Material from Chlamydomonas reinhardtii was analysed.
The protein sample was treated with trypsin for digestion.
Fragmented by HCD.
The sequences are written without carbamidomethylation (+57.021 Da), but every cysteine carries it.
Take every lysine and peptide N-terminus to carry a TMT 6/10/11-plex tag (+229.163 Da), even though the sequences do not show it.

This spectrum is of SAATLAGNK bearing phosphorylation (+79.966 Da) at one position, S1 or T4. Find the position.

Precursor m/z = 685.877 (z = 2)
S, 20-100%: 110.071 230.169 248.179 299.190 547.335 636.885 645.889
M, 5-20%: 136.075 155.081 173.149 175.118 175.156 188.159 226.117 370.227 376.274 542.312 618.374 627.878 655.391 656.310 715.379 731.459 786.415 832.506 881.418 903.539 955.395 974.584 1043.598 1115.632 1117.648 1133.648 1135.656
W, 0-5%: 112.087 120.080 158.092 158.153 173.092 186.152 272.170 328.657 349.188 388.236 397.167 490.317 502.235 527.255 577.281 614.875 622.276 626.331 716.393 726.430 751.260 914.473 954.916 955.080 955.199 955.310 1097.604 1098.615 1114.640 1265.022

The modified residue is S1: S(+79.97)AATLAGNK. Judged by y6 at 832.506, y7 at 903.539 and y8 at 974.584, the fit is to S1 and not to T4.

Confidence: 0.99
Explained peaks: 376.274 y1 | 490.317 y2 | 547.335 y3 | 618.374 y4 | 731.459 y5 | 832.506 y6 | 903.539 y7 | 974.584 y8 | 397.167 b1 | 370.227 b2-H3PO4 | 542.312 b4-H3PO4 | 622.276 b4-H2O | 655.391 b5-H3PO4 | 726.430 b6-H3PO4 | 636.885 p-H3PO4 2+ | 230.169 tag ion